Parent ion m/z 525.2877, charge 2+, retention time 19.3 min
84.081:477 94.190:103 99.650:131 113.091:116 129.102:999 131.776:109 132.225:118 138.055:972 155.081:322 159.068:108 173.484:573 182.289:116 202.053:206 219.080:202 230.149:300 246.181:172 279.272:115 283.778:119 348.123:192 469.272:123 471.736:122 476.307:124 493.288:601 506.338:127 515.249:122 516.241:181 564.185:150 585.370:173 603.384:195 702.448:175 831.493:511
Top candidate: AM(+15.99)EVQTKKV (prob. 99%)
Mods: oxidation on M2
Explained intensity: 37%
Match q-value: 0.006
Taxon: Homo sapiens
Fragment matches:
- y2, 246.181
- y5, 603.384
- y6, 702.448
- y7, 831.493
- b2, 219.080
- b3, 348.123
- y5-18, 585.370
- b2-64, 155.081
- precursor-64^2, 493.288
- imm K-17, 84.081

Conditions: Sample: Homo sapiens. The study characterises the HLA class I immunopeptidome of an Ewing sarcoma cell line expressing HLA-A*02:01 to find presented epitopes of the tumour-associated antigen LOXHD1. Cells were analysed before and after interferon gamma exposure, and the eluted peptides were fractionated into pools before LC-MS. Experimental condition: run type: fraction series; strain: SK-N-MC expressing HLA-A*02:01; material: cells; health: Ewing sarcoma; treatment: interferon gamma; dose: 100 IU/mL; time: 24 h; extract: HLA class I peptides (bb7.2 immunoprecipitation); fraction: 10. Keep in mind that nobody digested this sample with a protease before measuring it. These are HCD spectra acquired on Orbitrap Fusion.